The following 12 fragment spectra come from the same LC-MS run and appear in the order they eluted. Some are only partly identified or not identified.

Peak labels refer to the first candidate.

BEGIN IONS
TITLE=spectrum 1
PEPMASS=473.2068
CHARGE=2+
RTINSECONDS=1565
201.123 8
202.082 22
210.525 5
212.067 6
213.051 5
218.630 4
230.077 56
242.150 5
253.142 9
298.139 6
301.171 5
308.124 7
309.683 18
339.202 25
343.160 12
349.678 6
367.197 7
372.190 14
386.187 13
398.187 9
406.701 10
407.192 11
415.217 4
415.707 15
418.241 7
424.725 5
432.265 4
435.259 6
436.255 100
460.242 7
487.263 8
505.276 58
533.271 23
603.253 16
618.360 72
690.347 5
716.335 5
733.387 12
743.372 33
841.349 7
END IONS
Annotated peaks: 603.253 [y4], 716.335 [y5], 230.077 [b2], 343.160 [b3], 505.276 [y4-H3PO4], 253.142 [y4-H3PO4²⁺], 618.360 [y5-H3PO4], 309.683 [y5-H3PO4²⁺], 733.387 [y6-H3PO4], 367.197 [y6-H3PO4²⁺], 212.067 [b2-H2O], 213.051 [b2-NH3], 202.082 [a2], 242.150 [int(LQ)]
Sequence: NDLQT(ph)FK - weak, 60%
Measured neutral mass: 944.399 Da

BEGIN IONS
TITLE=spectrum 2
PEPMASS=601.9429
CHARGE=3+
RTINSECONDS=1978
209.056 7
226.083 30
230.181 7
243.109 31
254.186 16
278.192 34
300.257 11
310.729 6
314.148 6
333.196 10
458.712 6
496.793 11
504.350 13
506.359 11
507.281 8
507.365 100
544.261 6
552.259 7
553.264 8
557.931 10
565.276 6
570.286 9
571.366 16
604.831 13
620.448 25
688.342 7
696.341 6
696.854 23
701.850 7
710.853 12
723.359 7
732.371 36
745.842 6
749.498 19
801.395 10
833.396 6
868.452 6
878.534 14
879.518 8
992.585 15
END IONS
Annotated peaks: no assignments
Sequence: no peptide assigned
Measured neutral mass: 1802.807 Da

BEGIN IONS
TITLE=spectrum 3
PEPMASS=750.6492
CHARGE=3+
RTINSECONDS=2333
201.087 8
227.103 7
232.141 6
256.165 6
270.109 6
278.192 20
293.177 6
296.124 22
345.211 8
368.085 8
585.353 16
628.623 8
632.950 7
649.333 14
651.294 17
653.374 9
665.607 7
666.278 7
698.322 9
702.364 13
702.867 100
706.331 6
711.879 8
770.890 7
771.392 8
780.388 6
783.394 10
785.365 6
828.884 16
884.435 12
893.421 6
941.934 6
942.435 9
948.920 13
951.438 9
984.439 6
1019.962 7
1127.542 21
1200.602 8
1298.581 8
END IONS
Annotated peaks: 232.141 [y2], 585.353 [y5], 293.177 [y5²⁺], 1298.581 [y11], 706.331 [y12²⁺], 785.365 [y14²⁺], 828.884 [y15²⁺], 941.934 [y17²⁺], 201.087 [b2], 368.085 [b3], 1200.602 [y11-H3PO4], 270.109 [b3-H3PO4], 942.435 [y17²⁺+i]
Sequence: AES(ph)PESSAIESTQST(ph)PQKGR - weak, 45% or AES(ph)PESSAIESTQS(ph)TPQKGR - very weak, 25% or AES(ph)PESSAIES(ph)TQSTPQKGR - very weak, 15% or AES(ph)PESSAIEST(ph)QSTPQKGR - very weak, 5%
Protein: Sister chromatid cohesion protein PDS5 homolog B (PDS5B, Q9NTI5) | Measured neutral mass: 2248.926 Da

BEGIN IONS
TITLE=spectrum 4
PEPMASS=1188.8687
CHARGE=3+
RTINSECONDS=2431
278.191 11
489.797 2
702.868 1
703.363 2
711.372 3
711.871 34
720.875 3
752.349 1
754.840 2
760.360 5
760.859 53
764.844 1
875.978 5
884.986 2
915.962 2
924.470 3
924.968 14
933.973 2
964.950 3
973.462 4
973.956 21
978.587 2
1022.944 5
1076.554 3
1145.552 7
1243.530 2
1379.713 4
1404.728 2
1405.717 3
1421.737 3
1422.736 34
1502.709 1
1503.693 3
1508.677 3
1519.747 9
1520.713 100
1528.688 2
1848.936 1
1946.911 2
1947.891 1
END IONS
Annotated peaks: no assignments
Sequence: not identified
Measured neutral mass: 3563.584 Da

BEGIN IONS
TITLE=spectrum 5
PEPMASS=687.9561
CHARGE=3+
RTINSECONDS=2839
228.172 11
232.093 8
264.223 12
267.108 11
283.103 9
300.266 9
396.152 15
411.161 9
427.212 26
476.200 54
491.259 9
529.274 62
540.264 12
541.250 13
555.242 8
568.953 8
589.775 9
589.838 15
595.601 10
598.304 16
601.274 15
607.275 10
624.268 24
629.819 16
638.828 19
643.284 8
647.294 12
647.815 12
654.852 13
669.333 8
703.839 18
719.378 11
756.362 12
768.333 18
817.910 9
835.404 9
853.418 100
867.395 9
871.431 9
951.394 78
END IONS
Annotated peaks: 529.274 [y4], 951.394 [y8], 476.200 [y8²⁺], 647.294 [y11²⁺], 703.839 [y12²⁺], 232.093 [b3], 669.333 [y6-H3PO4], 756.362 [y7-H3PO4], 853.418 [y8-H3PO4], 427.212 [y8-H3PO4²⁺], 491.259 [y9-H3PO4²⁺], 654.852 [y12-H3PO4²⁺], 228.172 [int(VK)]
Sequence: SGSS(ph)QELDVKPSAS(ph)PQER - moderate, 65% or SGS(ph)SQELDVKPSAS(ph)PQER - very weak, 20% or S(ph)GSSQELDVKPSAS(ph)PQER - very weak, 10%
Protein: Serine/arginine repetitive matrix protein 2 (SRRM2, Q9UQ35) | Measured neutral mass: 2060.846 Da

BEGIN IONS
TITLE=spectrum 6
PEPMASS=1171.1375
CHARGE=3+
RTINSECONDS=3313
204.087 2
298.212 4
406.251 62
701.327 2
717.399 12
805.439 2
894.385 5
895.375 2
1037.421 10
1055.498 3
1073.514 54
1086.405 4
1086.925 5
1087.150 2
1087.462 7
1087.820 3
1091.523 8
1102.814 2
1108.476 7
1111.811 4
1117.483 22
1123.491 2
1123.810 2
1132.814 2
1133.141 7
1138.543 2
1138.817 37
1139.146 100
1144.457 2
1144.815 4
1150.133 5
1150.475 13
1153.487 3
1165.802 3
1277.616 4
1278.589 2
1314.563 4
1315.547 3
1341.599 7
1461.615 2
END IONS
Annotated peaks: no assignments
Sequence: no peptide assigned
Measured neutral mass: 3510.391 Da

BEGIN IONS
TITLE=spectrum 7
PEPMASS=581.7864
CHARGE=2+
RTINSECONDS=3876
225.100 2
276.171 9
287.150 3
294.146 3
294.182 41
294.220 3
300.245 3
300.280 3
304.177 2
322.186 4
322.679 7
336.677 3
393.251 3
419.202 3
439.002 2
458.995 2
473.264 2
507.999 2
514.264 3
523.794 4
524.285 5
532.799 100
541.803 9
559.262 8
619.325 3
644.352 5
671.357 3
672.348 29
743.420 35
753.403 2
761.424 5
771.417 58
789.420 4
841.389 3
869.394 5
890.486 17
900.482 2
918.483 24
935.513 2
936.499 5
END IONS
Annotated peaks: 294.182 [y2], 393.251 [y3], 304.177 [b2], 419.202 [b3], 869.394 [b7], 276.171 [y2-H2O], 761.424 [y7-H3PO4], 841.389 [y7-H2O], 287.150 [b2-NH3], 559.262 [b5-H3PO4], 672.348 [b6-H3PO4], 336.677 [b6-H3PO4²⁺], 771.417 [b7-H3PO4], 918.483 [b8-H3PO4], 532.799 [prec-H3PO4²⁺]
Sequence: FRDAS(ph)LVFK - strong, 95%
Theoretical neutral mass: 1161.5584 Da | Error: -0.1 ppm | Backbone bonds with an ion: 4 of 8 | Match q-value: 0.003 | Protein: ATP-binding cassette sub-family E member 1 (ABCE1, P61221) | Measured neutral mass: 1161.558 Da

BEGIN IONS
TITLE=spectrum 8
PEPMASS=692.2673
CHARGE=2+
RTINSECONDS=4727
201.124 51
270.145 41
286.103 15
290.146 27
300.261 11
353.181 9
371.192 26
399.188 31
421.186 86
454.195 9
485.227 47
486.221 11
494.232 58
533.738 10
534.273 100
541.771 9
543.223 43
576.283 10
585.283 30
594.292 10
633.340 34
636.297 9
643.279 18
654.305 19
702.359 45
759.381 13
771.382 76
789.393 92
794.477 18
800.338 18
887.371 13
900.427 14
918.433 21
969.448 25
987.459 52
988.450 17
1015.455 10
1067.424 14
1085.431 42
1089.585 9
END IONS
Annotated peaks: 290.146 [y2], 421.186 [y3], 534.273 [y4], 633.340 [y5], 800.338 [y6], 887.371 [y7], 201.124 [b2], 702.359 [y6-H3PO4], 789.393 [y7-H3PO4], 918.433 [y8-H3PO4], 1085.431 [y9-H3PO4], 543.223 [y9-H3PO4²⁺], 270.145 [b3-H3PO4], 399.188 [b4-H3PO4], 486.221 [b5-H3PO4], 643.279 [prec-H3PO4²⁺]
Sequence: SLS(ph)ESS(ph)VIMDR - very strong, 99%
Theoretical neutral mass: 1382.5190 Da | Error: +0.7 ppm | Backbone bonds with an ion: 7 of 10 | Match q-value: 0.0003 | Protein: Zinc finger protein 106 (ZNF106, Q9H2Y7) | Measured neutral mass: 1382.520 Da

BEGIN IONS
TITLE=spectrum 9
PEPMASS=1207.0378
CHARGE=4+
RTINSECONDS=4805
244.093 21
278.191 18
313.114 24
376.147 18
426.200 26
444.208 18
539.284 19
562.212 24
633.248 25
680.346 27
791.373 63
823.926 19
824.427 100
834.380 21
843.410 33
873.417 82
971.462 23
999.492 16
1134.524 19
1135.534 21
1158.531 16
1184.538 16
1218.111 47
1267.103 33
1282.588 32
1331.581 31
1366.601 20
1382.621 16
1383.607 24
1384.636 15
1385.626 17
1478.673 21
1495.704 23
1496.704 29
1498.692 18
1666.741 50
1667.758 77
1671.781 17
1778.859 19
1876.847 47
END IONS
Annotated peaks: no assignments
Sequence: no confident match
Measured neutral mass: 4824.122 Da

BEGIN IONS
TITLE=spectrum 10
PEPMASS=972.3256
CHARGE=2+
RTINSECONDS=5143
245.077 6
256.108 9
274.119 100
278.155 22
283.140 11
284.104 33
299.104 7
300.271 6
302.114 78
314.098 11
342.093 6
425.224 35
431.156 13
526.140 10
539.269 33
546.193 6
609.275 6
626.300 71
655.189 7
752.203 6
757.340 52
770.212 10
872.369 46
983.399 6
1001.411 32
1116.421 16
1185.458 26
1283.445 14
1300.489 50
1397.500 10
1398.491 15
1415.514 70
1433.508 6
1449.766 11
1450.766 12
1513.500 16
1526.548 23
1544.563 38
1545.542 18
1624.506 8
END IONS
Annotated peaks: no assignments
Sequence: none found
Measured neutral mass: 1942.637 Da

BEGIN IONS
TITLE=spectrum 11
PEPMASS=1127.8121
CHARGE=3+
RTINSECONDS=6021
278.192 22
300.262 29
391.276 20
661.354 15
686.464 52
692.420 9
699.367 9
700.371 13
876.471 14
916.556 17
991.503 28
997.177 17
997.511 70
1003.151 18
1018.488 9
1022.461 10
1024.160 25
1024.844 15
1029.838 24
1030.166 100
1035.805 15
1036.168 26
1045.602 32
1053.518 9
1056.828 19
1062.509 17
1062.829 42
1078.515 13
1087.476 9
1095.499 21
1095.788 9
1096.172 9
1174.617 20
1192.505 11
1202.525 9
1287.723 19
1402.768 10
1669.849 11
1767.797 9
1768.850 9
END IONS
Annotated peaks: no assignments
Sequence: no confident match
Measured neutral mass: 3380.414 Da

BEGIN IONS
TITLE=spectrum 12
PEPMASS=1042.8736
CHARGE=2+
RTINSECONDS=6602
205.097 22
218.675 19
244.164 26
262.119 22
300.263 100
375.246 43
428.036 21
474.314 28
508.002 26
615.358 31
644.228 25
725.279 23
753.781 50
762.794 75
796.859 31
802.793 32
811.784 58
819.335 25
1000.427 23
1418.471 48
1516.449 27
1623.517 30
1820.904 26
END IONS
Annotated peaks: no assignments
Sequence: none found
Measured neutral mass: 2083.733 Da

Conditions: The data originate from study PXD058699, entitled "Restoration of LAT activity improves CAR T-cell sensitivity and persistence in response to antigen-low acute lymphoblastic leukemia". The sample material stems from Homo sapiens. Sample conditions: strain: Jurkat (CD22BBz CAR clone) co-incubated with NALM6; material: cells; time: 15 min co-incubation; extract: phosphopeptides (TiO2 and Fe-NTA enrichment); fraction: high pH fraction 5. The enzyme used for digestion was trypsin. Mass spectrometer Q Exactive HF-X, fragmentation HCD.